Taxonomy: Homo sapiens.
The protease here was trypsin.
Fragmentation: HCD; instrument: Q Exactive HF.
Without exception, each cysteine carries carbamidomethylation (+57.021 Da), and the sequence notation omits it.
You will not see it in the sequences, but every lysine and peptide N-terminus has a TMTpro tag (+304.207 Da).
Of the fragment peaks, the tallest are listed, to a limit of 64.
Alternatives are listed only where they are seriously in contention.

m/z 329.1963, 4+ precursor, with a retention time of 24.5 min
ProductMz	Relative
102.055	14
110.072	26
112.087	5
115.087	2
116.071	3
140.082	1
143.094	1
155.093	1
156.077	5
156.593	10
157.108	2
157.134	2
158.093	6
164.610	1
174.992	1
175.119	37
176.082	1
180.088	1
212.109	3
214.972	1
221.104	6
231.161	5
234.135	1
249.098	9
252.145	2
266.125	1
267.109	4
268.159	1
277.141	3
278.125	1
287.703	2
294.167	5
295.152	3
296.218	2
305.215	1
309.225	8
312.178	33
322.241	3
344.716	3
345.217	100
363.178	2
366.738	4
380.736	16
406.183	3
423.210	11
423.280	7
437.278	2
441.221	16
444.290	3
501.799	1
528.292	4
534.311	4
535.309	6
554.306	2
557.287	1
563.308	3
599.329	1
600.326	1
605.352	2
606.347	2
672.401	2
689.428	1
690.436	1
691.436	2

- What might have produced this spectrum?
  RLDALEHR 0.99

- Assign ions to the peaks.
  imm E 102.055; imm H 110.072; imm R-NH3 112.087; y2^2 156.593; y1-H2O 157.108; y1-NH3 158.093; y1 175.119; y3-H2O^2 212.109; b1^2 231.161; int EH-H2O 249.098; int EH 267.109; b2^2 287.703; y2-H2O 294.167; y2-NH3 295.152; tag ion 305.215; y2 312.178; b3^2 345.217; b4^2 380.736; y3-H2O 423.210; b5^2 437.278; y3 441.221; b6^2 501.799; y4 554.306; b3-NH3 672.401; b3 689.428

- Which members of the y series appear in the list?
  y1, y2, y3 and y4.

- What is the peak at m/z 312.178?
  mz=312.178; ion=y2; description=the last 2 residues (HR), charge 1+

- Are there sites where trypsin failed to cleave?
  Yes, 1: after R1.